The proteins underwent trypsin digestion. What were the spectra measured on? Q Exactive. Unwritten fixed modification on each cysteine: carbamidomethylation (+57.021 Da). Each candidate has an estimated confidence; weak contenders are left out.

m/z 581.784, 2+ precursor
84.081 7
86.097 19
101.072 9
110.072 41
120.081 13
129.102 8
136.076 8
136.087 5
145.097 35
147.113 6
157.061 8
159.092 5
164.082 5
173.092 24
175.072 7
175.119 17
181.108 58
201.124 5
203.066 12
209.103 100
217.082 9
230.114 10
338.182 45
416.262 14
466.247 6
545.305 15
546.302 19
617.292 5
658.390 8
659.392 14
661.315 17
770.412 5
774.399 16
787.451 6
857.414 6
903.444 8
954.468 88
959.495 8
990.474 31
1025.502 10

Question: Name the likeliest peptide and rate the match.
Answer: HAPSFAVDYR
Match confidence: very high

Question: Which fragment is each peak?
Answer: 209.103 b_2 | 954.468 y_8 | 181.108 a_2 | 338.182 y_2 | 110.072 imm. H | 175.119 y_1 | 120.081 imm. F | 1025.502 y_9 | 136.076 imm. Y | 857.414 y_7 | 617.292 PSFAVD internal